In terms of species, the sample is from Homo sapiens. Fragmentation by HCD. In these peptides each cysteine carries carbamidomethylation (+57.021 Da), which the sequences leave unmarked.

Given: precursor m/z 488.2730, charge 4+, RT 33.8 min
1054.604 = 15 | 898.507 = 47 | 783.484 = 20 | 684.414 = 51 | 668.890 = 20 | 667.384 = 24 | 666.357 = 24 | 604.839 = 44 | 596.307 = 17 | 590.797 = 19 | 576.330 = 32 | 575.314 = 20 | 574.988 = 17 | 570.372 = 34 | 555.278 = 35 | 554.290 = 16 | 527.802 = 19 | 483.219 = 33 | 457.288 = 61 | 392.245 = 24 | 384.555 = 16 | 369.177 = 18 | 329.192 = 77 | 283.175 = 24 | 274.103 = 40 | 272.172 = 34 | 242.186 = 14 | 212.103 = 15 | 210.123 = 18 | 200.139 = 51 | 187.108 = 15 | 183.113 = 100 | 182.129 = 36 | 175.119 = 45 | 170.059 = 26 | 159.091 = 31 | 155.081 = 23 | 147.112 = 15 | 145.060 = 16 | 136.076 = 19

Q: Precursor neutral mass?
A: It comes to 1949.063 Da, via (m/z − 1.00728) × 4.

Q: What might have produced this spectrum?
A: QVSGELKGPGVDVNLKGPR
Confidence: 0.99

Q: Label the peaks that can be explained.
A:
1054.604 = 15 y10 | 898.507 = 47 y8 | 783.484 = 20 y7 | 684.414 = 51 y6 | 668.890 = 20 y13^2+ | 667.384 = 24 y6-NH3 | 666.357 = 24 ? | 604.839 = 44 y12^2+ | 596.307 = 17 b6-H2O | 590.797 = 19 ? | 576.330 = 32 y11^2+ | 575.314 = 20 ? | 574.988 = 17 y17^3+ | 570.372 = 34 y5 | 555.278 = 35 ? | 554.290 = 16 ? | 527.802 = 19 y10^2+ | 483.219 = 33 b5-H2O | 457.288 = 61 y4 | 392.245 = 24 y7^2+ | 384.555 = 16 y11^3+ | 369.177 = 18 int. PGVD | 329.192 = 77 y3 | 283.175 = 24 int. KGP | 274.103 = 40 int. SGE | 272.172 = 34 y2 | 242.186 = 14 int. LK | 212.103 = 15 int. GPG | 210.123 = 18 b2-H2O | 200.139 = 51 a2 | 187.108 = 15 int. VS | 183.113 = 100 ? | 182.129 = 36 ? | 175.119 = 45 y1 | 170.059 = 26 ? | 159.091 = 31 ? | 155.081 = 23 int. GP | 147.112 = 15 ? | 145.060 = 16 int. SG | 136.076 = 19 ?